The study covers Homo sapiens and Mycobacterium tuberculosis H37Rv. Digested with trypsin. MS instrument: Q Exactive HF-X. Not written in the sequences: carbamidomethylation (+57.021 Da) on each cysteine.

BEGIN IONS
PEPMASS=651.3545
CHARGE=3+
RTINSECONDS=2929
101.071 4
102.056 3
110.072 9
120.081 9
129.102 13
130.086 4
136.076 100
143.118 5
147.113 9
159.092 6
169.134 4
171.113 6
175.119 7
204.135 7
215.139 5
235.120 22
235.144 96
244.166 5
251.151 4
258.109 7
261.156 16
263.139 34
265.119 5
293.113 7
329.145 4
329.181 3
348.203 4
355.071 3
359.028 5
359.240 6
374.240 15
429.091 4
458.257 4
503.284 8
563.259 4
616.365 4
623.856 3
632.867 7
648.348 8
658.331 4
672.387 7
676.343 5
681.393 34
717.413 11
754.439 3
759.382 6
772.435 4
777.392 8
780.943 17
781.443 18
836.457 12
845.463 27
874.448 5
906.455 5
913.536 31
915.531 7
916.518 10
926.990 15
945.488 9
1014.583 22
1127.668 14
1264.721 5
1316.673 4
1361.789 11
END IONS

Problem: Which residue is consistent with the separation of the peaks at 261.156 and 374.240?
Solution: The separation is 113.084, consistent with leucine or isoleucine (L/I) at residue mass 113.084.

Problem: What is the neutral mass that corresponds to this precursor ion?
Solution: Neutral mass = 3 × (m/z − 1.00728) = 1951.042 Da.

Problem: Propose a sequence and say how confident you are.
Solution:
  VYEGAAPHLTPVTLELGGK, 99%

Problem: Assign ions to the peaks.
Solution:
ion	m/z
Y immonium	136.08
a2	235.14
y13++	681.39
b2	263.14
y9	913.54
y17++	845.46
y10	1014.58
internal-PH	235.12
y16++ M+1	781.44
y16++	780.94
y3	261.16
y4	374.24
y18++	926.99
y11	1127.67
y1-H2O	129.10
y17-H2O++	836.46
y13	1361.79
y7	717.41
H immonium	110.07
y1	147.11
y5	503.28
internal-EGA	258.11
y12++	632.87
y2	204.14
internal-YE	293.11
y13-H2O++	672.39
internal-LG	171.11
internal-LT	215.14
internal-YE-CO	265.12
y12	1264.72
internal-LG-CO	143.12
internal-HL	251.15
y1-NH3	130.09
y6	616.37
y16-NH3++	772.44
internal-EGAA	329.15
internal-PHL	348.20
E immonium	102.06
y12-H2O++	623.86

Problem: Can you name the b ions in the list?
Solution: b2.

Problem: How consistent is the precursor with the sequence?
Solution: theoretical_mz=651.3544; error=+0.1 ppm.

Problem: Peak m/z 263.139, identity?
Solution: Peak at m/z 263.139, assigned b2: the first 2 residues (VY), charge 1+.